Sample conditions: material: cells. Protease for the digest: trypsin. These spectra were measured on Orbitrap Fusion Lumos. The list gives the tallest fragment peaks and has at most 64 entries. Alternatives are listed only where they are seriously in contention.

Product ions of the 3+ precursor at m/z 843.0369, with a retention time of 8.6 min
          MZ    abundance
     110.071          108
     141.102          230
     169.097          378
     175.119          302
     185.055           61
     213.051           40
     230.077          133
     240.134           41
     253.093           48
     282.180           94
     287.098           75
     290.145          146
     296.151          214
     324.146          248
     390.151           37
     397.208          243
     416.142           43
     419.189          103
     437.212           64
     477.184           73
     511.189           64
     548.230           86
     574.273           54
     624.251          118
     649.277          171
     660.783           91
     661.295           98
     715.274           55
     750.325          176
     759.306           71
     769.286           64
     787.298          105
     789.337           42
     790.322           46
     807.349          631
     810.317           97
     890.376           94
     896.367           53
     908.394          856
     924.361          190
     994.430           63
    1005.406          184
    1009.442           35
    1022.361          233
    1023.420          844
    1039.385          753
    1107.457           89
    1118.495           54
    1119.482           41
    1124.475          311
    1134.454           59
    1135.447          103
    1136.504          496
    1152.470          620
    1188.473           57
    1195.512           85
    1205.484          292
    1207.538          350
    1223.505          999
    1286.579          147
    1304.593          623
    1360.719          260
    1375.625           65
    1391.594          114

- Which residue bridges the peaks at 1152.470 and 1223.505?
  Measured gap 71.035 versus residue mass 71.037: a match to alanine (A).

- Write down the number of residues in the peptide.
  23 residues.

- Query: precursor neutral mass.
  Taking the proton mass 1.00728 off the m/z and then multiplying by 3 gives 2526.089 Da.

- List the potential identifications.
  DNGEFSHHDLAPALDTGTTEEDR, almost certain

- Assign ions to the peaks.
  b11 1223.505 | y8 908.394 | y9 1023.420 | b9 1039.385 | y7 807.349 | y12 1304.593 | b10 1152.470 | y10 1136.504 | int. AP 169.097 | y11 1207.538 | a10 1124.475 | y1 175.119 | b11-H2O 1205.484 | int. DLAP 397.208 | b9-NH3 1022.361 | int. AP-CO 141.102 | b8 924.361 | y9-H2O 1005.406 | y6 750.325 | y5 649.277 | y12-H2O 1286.579 | y2 290.145 | b2 230.077 | b13 1391.594 | immonium H 110.071 | b7 787.298 | b10-NH3 1135.447 | y3 419.189 | int. LAP 282.180 | y8-H2O 890.376 | b12(2+) 660.783 | y4 548.230 | a11 1195.512 | b3 287.098 | int. SHHD 477.184 | a7 759.306 | y13 1375.625 | b7-H2O 769.286 | int. HDLA 437.212 | b9-H2O(2+) 511.189 | b10-H2O 1134.454 | y10-H2O 1118.495 | a8 896.367 | int. HD 253.093 | y7-NH3 790.322 | b4 416.142 | y7-H2O 789.337 | int. APA 240.134 | b21(2+) 1119.482 | b2-NH3 213.051 | int. HHD 390.151